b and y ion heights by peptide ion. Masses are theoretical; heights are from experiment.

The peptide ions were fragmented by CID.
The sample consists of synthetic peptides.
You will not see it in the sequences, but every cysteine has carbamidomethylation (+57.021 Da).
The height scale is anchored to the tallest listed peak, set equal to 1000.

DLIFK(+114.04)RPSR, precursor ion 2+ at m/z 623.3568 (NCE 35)
(229.1183, 40) [b(2)] (342.2024, 40) [b(3)] (359.2037, 80) [y(3)] (379.2250, 20) [y(5)++] (444.2585, 60) [b(6)++] (452.7592, 40) [y(6)++] (489.2708, 10) [b(4)] (492.7849, 20) [b(7)++] (509.3012, 70) [y(7)++] (515.3049, 30) [y(4)]
(536.3009, 30) [b(8)++] (565.8433, 1000) [y(8)++] (731.4086, 20) [b(5)] (757.4427, 10) [y(5)] (887.5098, 170) [b(6)] (904.5112, 20) [y(6)] (1071.5946, 30) [b(8)]

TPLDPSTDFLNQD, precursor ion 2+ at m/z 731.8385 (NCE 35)
(262.1034, 113) [y(2)] (312.1918, 81) [b(3)] (376.1463, 322) [y(3)] (427.2187, 484) [b(4)] (489.2303, 161) [y(4)] (524.2715, 16) [b(5)] (611.3035, 129) [b(6)] (636.2988, 194) [y(5)] (712.3512, 274) [b(7)] (751.3257, 97) [y(6)]
(827.3781, 290) [b(8)] (852.3734, 81) [y(7)] (939.4054, 32) [y(8)] (974.4465, 532) [b(9)] (1036.4581, 322) [y(9)] (1087.5306, 1000) [b(10)] (1151.4851, 65) [y(10)] (1201.5735, 355) [b(11)]

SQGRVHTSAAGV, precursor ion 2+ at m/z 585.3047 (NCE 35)
(216.0979, 20) [b(2)] (246.1448, 40) [y(3)] (317.1819, 20) [y(4)] (404.2140, 30) [y(5)] (427.2174, 40) [b(8)++] (429.2205, 40) [b(4)] (449.2487, 70) [y(9)++] (462.7359, 420) [b(9)++] (477.7594, 30) [y(10)++] (498.2545, 970) [b(10)++]
(505.2617, 170) [y(6)] (526.7653, 1000) [b(11)++] (528.2889, 100) [b(5)] (642.3206, 50) [y(7)] (665.3478, 210) [b(6)] (741.3890, 20) [y(8)] (766.3954, 100) [b(7)] (853.4275, 50) [b(8)] (924.4646, 40) [b(9)] (954.5115, 50) [y(10)]

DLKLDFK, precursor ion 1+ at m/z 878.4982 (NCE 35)
(294.1812, 140) [y(2)] (357.2133, 160) [b(3)] (409.2082, 150) [y(3)] (470.2973, 500) [b(4)] (522.2922, 390) [y(4)] (585.3243, 1000) [b(5)] (650.3872, 220) [y(5)] (732.3926, 950) [b(6)] (763.4713, 800) [y(6)]

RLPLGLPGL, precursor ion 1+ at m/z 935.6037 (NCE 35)
(270.1924, 30) [b(2)] (286.1761, 160) [y(3)] (367.2452, 10) [b(3)] (399.2602, 30) [y(4)] (456.2816, 30) [y(5)] (480.3293, 160) [b(4)] (537.3508, 470) [b(5)] (569.3657, 10) [y(6)] (650.4348, 780) [b(6)] (666.4185, 580) [y(7)]
(747.4875, 30) [b(7)] (779.5026, 250) [y(8)] (804.5090, 1000) [b(8)]

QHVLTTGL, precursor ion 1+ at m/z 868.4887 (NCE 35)
(266.1248, 86) [b(2)] (290.1711, 57) [y(3)] (365.1932, 543) [b(3)] (391.2187, 100) [y(4)] (478.2773, 386) [b(4)] (504.3028, 414) [y(5)] (579.3250, 628) [b(5)] (603.3712, 471) [y(6)] (680.3726, 1000) [b(6)] (737.3940, 872) [b(7)]
(740.4301, 86) [y(7)]

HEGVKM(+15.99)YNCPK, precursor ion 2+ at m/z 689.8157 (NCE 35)
(244.1656, 169) [y(2)] (267.1088, 415) [b(2)] (324.1302, 46) [b(3)] (404.1962, 77) [y(3)] (414.6726, 15) [y(6)++] (423.1987, 415) [b(4)] (518.2391, 108) [y(4)] (528.2543, 31) [y(8)++] (551.2936, 123) [b(5)] (556.7650, 154) [y(9)++]
(568.2366, 123) [b(9)++] (616.7630, 185) [b(10)++] (621.2863, 492) [y(10)++] (681.3025, 908) [y(5)] (828.3379, 292) [y(6)] (861.3923, 92) [b(7)] (956.4329, 400) [y(7)] (975.4353, 138) [b(8)] (1055.5012, 46) [y(8)] (1112.5227, 1000) [y(9)]
(1135.4659, 200) [b(9)] (1241.5653, 92) [y(10)]

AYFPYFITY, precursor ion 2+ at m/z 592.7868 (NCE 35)
(182.0812, 110) [y(1)] (235.1077, 100) [b(2)] (283.1288, 340) [y(2)] (382.1761, 260) [b(3)] (396.2129, 540) [y(3)] (479.2289, 60) [b(4)] (543.2813, 230) [y(4)] (642.2922, 200) [b(5)] (706.3447, 60) [y(5)] (789.3607, 1000) [b(6)]
(803.3974, 500) [y(6)] (902.4447, 470) [b(7)] (950.4658, 60) [y(7)] (1003.4924, 330) [b(8)]

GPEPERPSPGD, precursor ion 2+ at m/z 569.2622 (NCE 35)
(284.1241, 190) [b(3)] (288.1190, 310) [y(3)] (375.1510, 20) [y(4)] (379.1774, 10) [y(7)++] (381.1768, 20) [b(4)] (382.1903, 20) [b(7)++] (427.7038, 60) [y(8)++] (472.2038, 240) [y(5)] (474.2327, 20) [b(9)++] (492.2251, 70) [y(9)++]
(502.7434, 350) [b(10)++] (510.2195, 90) [b(5)] (540.7515, 100) [y(10)++] (628.3049, 80) [y(6)] (666.3206, 150) [b(6)] (757.3475, 40) [y(7)] (763.3734, 20) [b(7)] (850.4053, 240) [b(8)] (854.4003, 1000) [y(8)] (947.4581, 10) [b(9)]
(983.4429, 90) [y(9)]

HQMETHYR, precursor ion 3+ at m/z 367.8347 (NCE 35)
(175.1190, 140) [y(1)] (199.0863, 30) [b(3)++] (238.1242, 370) [y(3)++] (263.6076, 10) [b(4)++] (266.1248, 140) [b(2)] (288.6481, 1000) [y(4)++] (314.1314, 70) [b(5)++] (338.1823, 620) [y(2)] (353.1694, 860) [y(5)++] (382.6609, 70) [b(6)++]
(397.1653, 130) [b(3)] (418.6896, 420) [y(6)++] (464.1925, 200) [b(7)++] (475.2412, 380) [y(3)] (482.7189, 220) [y(7)++] (526.2078, 360) [b(4)] (576.2889, 90) [y(4)] (627.2555, 70) [b(5)] (705.3315, 40) [y(5)]

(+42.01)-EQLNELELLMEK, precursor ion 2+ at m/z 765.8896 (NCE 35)
(276.1554, 200) [y(2)] (300.1190, 290) [b(2)] (381.7069, 50) [y(6)++] (407.1959, 850) [y(3)] (413.2031, 240) [b(3)] (438.2490, 20) [y(7)++] (502.7703, 120) [y(8)++] (520.2800, 600) [y(4)] (527.2460, 100) [b(4)] (559.7917, 80) [y(9)++]
(616.3337, 60) [y(10)++] (633.3640, 510) [y(5)] (656.2886, 570) [b(5)] (680.3630, 990) [y(11)++] (769.3727, 60) [b(6)] (875.4907, 310) [y(7)] (898.4153, 240) [b(7)] (1004.5333, 160) [y(8)] (1011.4993, 430) [b(8)] (1118.5762, 420) [y(9)]
(1124.5834, 1000) [b(9)] (1231.6603, 150) [y(10)] (1255.6239, 190) [b(10)] (1384.6665, 90) [b(11)]

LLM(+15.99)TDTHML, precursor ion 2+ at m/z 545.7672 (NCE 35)
(227.1754, 100) [b(2)] (263.1424, 20) [y(2)] (374.2108, 50) [b(3)] (400.2013, 30) [y(3)] (414.6996, 1000) [b(7)++] (432.6831, 210) [y(7)++] (475.2585, 20) [b(4)] (480.2199, 140) [b(8)++] (489.2252, 690) [y(8)++] (501.2490, 110) [y(4)]
(590.2854, 50) [b(5)] (616.2759, 40) [y(5)] (691.3331, 30) [b(6)] (717.3236, 140) [y(6)] (828.3920, 40) [b(7)] (864.3590, 340) [y(7)] (959.4325, 20) [b(8)] (977.4431, 10) [y(8)]